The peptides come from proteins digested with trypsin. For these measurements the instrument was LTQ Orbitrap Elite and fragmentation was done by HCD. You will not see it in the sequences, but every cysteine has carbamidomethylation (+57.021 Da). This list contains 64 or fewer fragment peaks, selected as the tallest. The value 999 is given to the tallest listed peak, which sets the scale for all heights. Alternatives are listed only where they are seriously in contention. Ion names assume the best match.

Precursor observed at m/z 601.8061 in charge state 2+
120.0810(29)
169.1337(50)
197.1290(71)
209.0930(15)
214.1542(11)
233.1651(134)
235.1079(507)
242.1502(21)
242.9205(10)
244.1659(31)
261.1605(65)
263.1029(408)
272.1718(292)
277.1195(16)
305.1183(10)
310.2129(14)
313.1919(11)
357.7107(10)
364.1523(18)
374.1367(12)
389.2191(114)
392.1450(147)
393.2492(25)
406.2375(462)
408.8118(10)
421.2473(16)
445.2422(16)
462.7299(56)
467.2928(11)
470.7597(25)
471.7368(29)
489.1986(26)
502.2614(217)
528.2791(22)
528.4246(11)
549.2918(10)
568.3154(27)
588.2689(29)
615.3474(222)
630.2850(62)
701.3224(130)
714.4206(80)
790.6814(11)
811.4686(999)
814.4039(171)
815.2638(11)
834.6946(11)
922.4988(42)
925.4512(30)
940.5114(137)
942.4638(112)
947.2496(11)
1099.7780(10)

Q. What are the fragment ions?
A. y2 at 244.1659 | y4 at 445.2422 | y5 at 502.2614 | y6 at 615.3474 | y7 at 714.4206 | y7++ at 357.7107 | y8 at 811.4686 | y8++ at 406.2375 | y9 at 940.5114 | y9++ at 470.7597 | b2 at 263.1029 | b3 at 392.1450 | b4 at 489.1986 | b5 at 588.2689 | y9-H2O at 922.4988 | b3-H2O at 374.1367 | a2 at 235.1079 | a3 at 364.1523 | internal PV-CO at 169.1337 | internal PV at 197.1290 | internal FE at 277.1195 | internal PVI at 310.2129 | immonium F at 120.0810

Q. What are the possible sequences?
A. DFEPVIGSNPK
ID confidence: 0.99

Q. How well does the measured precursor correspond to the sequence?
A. The error is -0.2 ppm, given a calculated m/z of 601.8062.

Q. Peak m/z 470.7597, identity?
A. m/z 470.7597 = y9++; the last 9 residues (EPVIGSNPK), charge 2+.

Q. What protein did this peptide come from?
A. Uncharacterized protein YKL065W-A (YKL065W-A, Q2V2P2), residues 21 to 31.